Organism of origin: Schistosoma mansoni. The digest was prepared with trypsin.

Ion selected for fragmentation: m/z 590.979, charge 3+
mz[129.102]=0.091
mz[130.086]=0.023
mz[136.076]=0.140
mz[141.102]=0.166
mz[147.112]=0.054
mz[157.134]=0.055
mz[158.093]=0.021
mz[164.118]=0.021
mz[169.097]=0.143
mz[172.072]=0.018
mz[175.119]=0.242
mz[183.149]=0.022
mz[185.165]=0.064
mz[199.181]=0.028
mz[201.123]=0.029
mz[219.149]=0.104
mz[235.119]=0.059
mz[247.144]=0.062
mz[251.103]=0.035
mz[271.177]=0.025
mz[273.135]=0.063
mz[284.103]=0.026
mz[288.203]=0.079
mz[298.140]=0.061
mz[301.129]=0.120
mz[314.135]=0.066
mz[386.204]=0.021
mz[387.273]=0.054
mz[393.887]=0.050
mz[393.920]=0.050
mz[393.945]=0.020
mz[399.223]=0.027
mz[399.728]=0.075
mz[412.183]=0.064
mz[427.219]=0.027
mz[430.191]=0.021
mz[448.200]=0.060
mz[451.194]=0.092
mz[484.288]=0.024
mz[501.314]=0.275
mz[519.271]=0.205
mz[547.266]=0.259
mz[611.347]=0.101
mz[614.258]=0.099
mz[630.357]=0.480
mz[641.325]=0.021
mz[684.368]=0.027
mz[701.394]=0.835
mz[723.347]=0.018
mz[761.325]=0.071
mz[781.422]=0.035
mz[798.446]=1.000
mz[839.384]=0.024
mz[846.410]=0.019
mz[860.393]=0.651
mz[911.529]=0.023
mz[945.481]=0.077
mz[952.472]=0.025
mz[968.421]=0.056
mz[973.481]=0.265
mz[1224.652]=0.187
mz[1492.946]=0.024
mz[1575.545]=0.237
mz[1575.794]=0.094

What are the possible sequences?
{"VFYHPTDIPAENVLR": "very high"}

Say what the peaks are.
798.446 = y7; 701.394 = y6; 860.393 = b7; 630.357 = y5; 501.314 = y4; 973.481 = b8; 547.266 = b4; 175.119 = y1; 519.271 = a4; 1224.652 = y11; 141.102 = internal-PA-28; 169.097 = internal-PA; 136.076 = immonium Y; 301.129 = internal-YH; 219.149 = a2; 451.194 = internal-HPTD; 288.203 = y2; 945.481 = a8; 399.728 = y7(2+); 314.135 = internal-PTD; 412.183 = internal-PAEN; 273.135 = internal-YH-28; 247.144 = b2; 298.140 = internal-PAE; 448.200 = internal-FYH; 235.119 = internal-HP; 387.273 = y3; 781.422 = y7-17; 427.219 = internal-PTDI; 684.368 = y6-17; 271.177 = y2-17; 484.288 = y4-17; 911.529 = y8; 158.093 = y1-17